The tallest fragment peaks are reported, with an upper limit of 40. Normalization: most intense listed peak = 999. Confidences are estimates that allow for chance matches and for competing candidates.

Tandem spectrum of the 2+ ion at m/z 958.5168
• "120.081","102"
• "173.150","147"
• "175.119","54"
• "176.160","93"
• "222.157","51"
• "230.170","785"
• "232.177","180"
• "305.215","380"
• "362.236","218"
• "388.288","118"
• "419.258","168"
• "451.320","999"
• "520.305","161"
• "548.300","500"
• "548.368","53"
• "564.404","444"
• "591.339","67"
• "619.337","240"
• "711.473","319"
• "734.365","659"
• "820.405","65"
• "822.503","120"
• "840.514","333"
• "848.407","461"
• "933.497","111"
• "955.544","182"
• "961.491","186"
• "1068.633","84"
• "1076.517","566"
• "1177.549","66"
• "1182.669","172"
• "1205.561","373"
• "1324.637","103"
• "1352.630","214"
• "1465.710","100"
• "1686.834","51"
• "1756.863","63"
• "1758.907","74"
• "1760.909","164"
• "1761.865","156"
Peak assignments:
- y1, 451.320
- y2, 564.404
- y3, 711.473
- y4, 840.514
- y5, 955.544
- y6, 1068.633
- y7, 1182.669
- b1, 362.236
- b2, 419.258
- b3, 548.300
- b4, 619.337
- b5, 734.365
- b6, 848.407
- b7, 961.491
- b8, 1076.517
- b9, 1205.561
- b10, 1352.630
- b11, 1465.710
- y4-H2O, 822.503
- a3, 520.305
- a4, 591.339
- a7, 933.497
- a10, 1324.637
- Imm-F, 120.081
- intact tag, 305.215
First choice: [+304.2071]-GGEADNLDEFLK[+304.2071] (confidence 99%)
Elemental formula: C72[13C]14H136N16[15N]4O28
Calculated monoisotopic mass: 1915.0184 Da
Protein: Double-strand-break repair protein rad21 homolog (RAD21, O60216)
Residues: 407-418
Taxon: Homo sapiens
Measured neutral mass: 1915.019 Da
Order taken from the database: none

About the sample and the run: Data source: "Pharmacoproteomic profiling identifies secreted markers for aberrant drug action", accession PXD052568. Biological source: Homo sapiens. Sample conditions: strain: HepaRG. Peptides were produced with trypsin as the protease.